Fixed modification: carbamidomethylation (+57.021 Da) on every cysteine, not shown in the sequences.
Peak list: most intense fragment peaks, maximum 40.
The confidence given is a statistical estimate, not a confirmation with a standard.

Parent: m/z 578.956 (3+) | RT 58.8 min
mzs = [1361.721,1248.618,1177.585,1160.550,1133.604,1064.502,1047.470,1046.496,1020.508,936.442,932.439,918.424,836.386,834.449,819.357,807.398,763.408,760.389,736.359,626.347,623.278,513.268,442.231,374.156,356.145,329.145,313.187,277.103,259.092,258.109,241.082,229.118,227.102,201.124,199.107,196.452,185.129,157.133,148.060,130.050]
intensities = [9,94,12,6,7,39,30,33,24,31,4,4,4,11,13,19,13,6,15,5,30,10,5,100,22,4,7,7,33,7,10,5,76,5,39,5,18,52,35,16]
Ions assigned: y1 at 148.060, y2 at 277.103, y3 at 374.156, b2 at 185.129, b3 at 313.187, b4 at 442.231, b5 at 513.268, b6 at 626.347, b7 at 763.408, b8 at 834.449, b10 at 1020.508, b11 at 1133.604, b12 at 1248.618, b13 at 1361.721, y1-H2O at 130.050, y2-H2O at 259.092, y3-H2O at 356.145, a2 at 157.133, PE-CO internal at 199.107, ID-CO internal at 201.124, PE internal at 227.102, ID internal at 229.118, QE internal at 258.109, QEA internal at 329.145
Proposed peptide: AIQEAIHAGEIDIPEE (near certain, 99%)
Formula: C75H119N19O28 | Theoretical neutral mass: 1733.8472 Da | Backbone bonds with an ion: 13 of 15 | Species: Sordaria macrospora

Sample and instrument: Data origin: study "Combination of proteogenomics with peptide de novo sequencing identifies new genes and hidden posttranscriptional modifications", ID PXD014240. In terms of species, the sample is from Sordaria macrospora. The sample: strain: R19027 (wild type); genotype: wild type; genome: PRJNA391581; material: mycelium; time: 7 days; medium: BMM liquid medium; method: trypsin digestion, pH 8. Digested with trypsin.